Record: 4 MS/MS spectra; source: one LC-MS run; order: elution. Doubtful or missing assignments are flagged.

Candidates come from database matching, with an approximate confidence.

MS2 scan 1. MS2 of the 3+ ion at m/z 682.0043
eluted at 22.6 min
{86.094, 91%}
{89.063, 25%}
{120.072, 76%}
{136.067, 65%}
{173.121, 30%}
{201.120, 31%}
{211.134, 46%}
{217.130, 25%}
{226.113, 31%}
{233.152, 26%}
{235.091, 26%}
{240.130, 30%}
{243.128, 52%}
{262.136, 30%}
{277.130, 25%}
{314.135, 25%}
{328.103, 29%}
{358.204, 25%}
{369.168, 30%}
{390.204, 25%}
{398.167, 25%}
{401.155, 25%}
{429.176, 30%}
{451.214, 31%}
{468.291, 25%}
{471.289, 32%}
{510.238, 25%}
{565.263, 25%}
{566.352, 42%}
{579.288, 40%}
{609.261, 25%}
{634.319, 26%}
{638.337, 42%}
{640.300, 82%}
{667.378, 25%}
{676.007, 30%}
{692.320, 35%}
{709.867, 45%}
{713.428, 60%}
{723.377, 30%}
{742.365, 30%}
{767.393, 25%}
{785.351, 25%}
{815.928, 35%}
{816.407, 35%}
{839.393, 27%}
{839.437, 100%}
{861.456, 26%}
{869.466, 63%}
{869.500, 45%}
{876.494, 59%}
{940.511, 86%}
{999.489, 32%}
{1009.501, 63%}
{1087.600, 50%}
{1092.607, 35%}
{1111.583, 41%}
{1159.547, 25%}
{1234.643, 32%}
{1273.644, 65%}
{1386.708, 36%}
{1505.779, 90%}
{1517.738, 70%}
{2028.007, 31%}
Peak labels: 86.094 Imm-L/I, 640.300 b6-H2O, 676.007 p-H2O+++, 767.393 y6, 815.928 y13++, 1009.501 y8, 1273.644 y10, 1386.708 y11, 1517.738 y12
Sequence: QDGLLMIYTLEESFEKK, probability 60%
Another precursor seems to contribute: NKPLIFYFSISPSFFATTAQHLAK (4+, m/z 682.86): 468.291 y4, 713.428 b6, 876.494 b7, 1505.779 y14

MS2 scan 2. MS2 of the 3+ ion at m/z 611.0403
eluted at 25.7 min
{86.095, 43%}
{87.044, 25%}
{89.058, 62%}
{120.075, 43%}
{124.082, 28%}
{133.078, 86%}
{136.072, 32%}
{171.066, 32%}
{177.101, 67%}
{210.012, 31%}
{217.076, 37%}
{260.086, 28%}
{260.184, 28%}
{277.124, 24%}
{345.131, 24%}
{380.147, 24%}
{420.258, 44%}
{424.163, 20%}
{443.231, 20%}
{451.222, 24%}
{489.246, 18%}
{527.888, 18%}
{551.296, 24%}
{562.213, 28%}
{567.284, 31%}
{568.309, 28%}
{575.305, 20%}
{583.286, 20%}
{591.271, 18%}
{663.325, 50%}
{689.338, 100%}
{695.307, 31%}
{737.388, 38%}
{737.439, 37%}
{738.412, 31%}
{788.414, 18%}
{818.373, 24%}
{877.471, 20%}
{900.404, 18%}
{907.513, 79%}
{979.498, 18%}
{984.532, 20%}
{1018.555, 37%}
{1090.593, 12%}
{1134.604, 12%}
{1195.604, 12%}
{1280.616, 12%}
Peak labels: none made
Sequence: unknown

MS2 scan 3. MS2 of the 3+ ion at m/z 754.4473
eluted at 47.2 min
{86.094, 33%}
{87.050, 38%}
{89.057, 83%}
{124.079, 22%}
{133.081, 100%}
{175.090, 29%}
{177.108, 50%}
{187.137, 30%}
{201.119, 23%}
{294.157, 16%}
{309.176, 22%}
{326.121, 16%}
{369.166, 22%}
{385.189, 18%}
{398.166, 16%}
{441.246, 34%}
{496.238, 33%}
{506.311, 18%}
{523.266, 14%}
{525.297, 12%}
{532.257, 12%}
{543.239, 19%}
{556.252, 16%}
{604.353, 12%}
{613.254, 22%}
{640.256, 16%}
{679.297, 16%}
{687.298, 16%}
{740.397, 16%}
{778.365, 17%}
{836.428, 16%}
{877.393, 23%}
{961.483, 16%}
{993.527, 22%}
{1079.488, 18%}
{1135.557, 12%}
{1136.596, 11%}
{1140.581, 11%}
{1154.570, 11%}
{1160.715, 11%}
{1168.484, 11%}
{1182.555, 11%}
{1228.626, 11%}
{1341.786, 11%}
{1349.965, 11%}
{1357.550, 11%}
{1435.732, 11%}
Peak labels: none made
Sequence: no reliable match

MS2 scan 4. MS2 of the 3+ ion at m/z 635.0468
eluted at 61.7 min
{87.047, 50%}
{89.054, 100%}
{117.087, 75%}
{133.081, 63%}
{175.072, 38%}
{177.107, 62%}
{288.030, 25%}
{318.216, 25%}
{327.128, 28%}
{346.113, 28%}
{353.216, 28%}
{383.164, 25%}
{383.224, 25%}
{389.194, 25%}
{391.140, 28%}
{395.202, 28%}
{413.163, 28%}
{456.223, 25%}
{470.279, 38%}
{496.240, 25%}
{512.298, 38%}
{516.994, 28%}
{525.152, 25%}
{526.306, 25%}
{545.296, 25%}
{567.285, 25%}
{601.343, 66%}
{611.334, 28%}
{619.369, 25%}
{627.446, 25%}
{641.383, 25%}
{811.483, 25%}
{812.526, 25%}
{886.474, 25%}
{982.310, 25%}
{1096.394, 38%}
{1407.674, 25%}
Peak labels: none made
Sequence: no peptide assigned

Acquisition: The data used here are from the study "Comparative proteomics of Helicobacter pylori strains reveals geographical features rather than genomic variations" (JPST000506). Sample conditions: organism: Helicobacter pylori. Proteins were digested with trypsin.